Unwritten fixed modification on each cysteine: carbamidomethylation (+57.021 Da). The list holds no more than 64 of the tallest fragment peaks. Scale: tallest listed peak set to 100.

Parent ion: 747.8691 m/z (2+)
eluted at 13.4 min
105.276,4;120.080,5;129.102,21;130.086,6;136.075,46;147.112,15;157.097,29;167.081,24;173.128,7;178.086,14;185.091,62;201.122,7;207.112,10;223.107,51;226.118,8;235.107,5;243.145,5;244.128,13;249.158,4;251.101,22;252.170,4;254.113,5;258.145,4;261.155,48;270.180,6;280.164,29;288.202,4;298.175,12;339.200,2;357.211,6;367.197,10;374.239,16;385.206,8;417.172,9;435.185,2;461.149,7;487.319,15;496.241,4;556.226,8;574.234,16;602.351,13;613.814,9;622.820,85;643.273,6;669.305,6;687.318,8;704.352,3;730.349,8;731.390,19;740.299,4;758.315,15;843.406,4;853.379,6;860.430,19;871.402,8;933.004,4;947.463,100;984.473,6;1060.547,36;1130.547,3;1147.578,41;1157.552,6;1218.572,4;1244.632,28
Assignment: YSPSISEEDLINK
Confidence in the match: 0.99
Monoisotopic mass: 1493.7250 Da; Bond coverage: 11 of 12; Source protein: Large ribosomal subunit protein uL10 (rplp0, P22685); Protein positions: 198-210; Protein's organism: Dictyostelium discoideum; Observed mass: 1493.724 Da
Labelled peaks:
105.276,4 n/a;120.080,5 n/a;129.102,21 y1-H2O;130.086,6 y1-NH3;136.075,46 imm(Y);147.112,15 y1;157.097,29 internal-SP-CO;167.081,24 internal-SP-H2O;173.128,7 internal-SI-CO;178.086,14 n/a;185.091,62 internal-SP;201.122,7 internal-SI;207.112,10 n/a;223.107,51 a2;226.118,8 n/a;235.107,5 n/a;243.145,5 y2-H2O;244.128,13 y2-NH3;249.158,4 n/a;251.101,22 b2;252.170,4 n/a;254.113,5 n/a;258.145,4 n/a;261.155,48 y2;270.180,6 n/a;280.164,29 internal-PSI-H2O;288.202,4 n/a;298.175,12 internal-PSI;339.200,2 n/a;357.211,6 y3-NH3;367.197,10 n/a;374.239,16 y3;385.206,8 internal-SPSI;417.172,9 b4-H2O;435.185,2 b4;461.149,7 internal-SEED;487.319,15 y4;496.241,4 n/a;556.226,8 n/a;574.234,16 n/a;602.351,13 y5;613.814,9 y11-H2O++;622.820,85 y11++;643.273,6 n/a;669.305,6 n/a;687.318,8 n/a;704.352,3 n/a;730.349,8 n/a;731.390,19 y6;740.299,4 n/a;758.315,15 n/a;843.406,4 y7-NH3;853.379,6 n/a;860.430,19 y7;871.402,8 n/a;933.004,4 n/a;947.463,100 y8;984.473,6 n/a;1060.547,36 y9;1130.547,3 y10-NH3;1147.578,41 y10;1157.552,6 n/a;1218.572,4 n/a;1244.632,28 y11

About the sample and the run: Species in the dataset: Dictyostelium discoideum and Salmonella enterica subsp. enterica serovar Typhimurium str. 14028S. Conditions of this sample: fraction: gel slice 7. Proteolytic enzyme: trypsin. MS instrument: Q Exactive | fragmentation: HCD.